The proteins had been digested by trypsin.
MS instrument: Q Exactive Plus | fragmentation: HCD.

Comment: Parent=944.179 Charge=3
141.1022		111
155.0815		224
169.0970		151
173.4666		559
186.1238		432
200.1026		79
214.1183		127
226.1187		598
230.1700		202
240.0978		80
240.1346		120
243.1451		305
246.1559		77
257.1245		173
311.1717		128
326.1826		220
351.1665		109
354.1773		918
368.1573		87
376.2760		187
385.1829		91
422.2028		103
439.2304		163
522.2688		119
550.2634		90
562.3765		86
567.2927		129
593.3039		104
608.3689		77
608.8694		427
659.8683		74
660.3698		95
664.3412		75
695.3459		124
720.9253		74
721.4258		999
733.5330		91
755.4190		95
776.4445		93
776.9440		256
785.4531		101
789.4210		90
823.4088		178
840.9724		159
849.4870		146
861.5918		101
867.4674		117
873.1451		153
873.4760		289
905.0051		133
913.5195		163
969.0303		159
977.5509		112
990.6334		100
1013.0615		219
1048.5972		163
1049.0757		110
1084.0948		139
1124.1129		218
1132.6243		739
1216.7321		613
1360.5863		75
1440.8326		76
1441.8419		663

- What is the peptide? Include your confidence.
  NVPGAQPAAAQQQQPQPEEQK[TMT6plex]K[TMT6plex], 99%

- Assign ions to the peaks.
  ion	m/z
y1	376.2760
y2	733.5330
y3	861.5918
y4	990.6334
y6	1216.7321
y6^2	608.8694
y8	1441.8419
y8^2	721.4258
y9^2	785.4531
y10^2	849.4870
y11^2	913.5195
y12^2	977.5509
y13^2	1013.0615
y15^2	1084.0948
y16^2	1132.6243
y20^3	873.1451
b2	214.1183
b3	311.1717
b5	439.2304
b6	567.2927
b7	664.3412
y9-H2O^2	776.4445
y9-NH3^2	776.9440
y10-NH3^2	840.9724
y11-NH3^2	905.0051
y12-NH3^2	969.0303
y16-NH3^2	1124.1129
b4-NH3	351.1665
b5-NH3	422.2028
b6-NH3	550.2634
a2	186.1238
PA-CO internal	141.1022
PG internal	155.0815
PA internal	169.0970
AQ internal	200.1026
QP internal	226.1187
PAA internal	240.1346
QQ internal	257.1245
QQP internal	354.1773
QQQ internal	385.1829
PGAQPA internal	522.2688
intact tag	230.1700
y20^3+i	873.4760